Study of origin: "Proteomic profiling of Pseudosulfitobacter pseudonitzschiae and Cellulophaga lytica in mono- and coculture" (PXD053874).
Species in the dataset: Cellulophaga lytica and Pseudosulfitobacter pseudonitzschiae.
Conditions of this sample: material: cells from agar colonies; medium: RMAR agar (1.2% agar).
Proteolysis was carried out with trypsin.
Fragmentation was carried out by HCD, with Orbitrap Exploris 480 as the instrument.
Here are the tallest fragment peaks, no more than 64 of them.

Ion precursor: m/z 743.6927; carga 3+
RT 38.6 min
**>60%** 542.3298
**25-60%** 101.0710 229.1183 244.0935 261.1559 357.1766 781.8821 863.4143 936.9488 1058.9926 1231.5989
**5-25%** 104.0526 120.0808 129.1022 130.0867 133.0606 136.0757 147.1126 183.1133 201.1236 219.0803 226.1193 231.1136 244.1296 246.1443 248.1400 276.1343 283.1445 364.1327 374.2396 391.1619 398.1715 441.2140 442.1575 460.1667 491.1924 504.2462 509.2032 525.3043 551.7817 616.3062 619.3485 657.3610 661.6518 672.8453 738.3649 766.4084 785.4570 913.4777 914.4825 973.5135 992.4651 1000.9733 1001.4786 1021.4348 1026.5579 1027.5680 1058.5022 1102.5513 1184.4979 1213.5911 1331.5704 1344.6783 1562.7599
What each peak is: 147.11 is y(1) +K; 261.16 is y(2) +N; 374.24 is y(3) +I; 542.33 is y(5) +PA; 657.36 is y(6) +D; 785.46 is y(7) +K; 973.51 is y(9) +GM; 1102.55 is y(10) +E; 551.78 is y(10)++; 1231.60 is y(11) +E; 616.31 is y(11)++; 1344.68 is y(12) +I; 672.85 is y(12)++; 738.36 is y(13)++ +M; 1562.76 is y(14) +S; 781.88 is y(14)++; 863.41 is y(15)++ +Y; 936.95 is y(16)++ +F; 1000.97 is y(17)++ +Q; 229.12 is b(2) +ID; 357.18 is b(3) +Q; 504.25 is b(4) +F; 129.10 is y(1)-H2O; 130.09 is y(1)-NH3; 244.13 is y(2)-NH3; 525.30 is y(5)-NH3; 1213.59 is y(11)-H2O; 992.47 is y(17)-NH3++; 201.12 is a(2); 219.08 is internal SM; 244.09 is internal DQ; 248.14 is internal QF-CO; 276.13 is internal QF; 391.16 is internal DQF; 398.17 is internal FYS; 101.07 is immonium Q; 104.05 is immonium M; 120.08 is immonium F; 136.08 is immonium Y; 1001.48 is y(17)++ 13C
Ranked matches: {"IDQFYSMIEEGMKDPAINK": "high, 99%"}
Modifications: none
Mass error: +3.1 ppm
Explained intensity: 77%
Protein: OmpA/MotB domain protein (Celly_2774, F0RB14)
Location: 267-285
Neutral mass: 2228.056 Da
Residues whose order the peaks leave open: I1-D2, G11-M12, P15-A16
Probably co-isolated: DGDTAIFFGLSGTGK (2+), giving 460.17 is b(5); 766.41 is y(8); 913.48 is y(9); 1026.56 is y(10)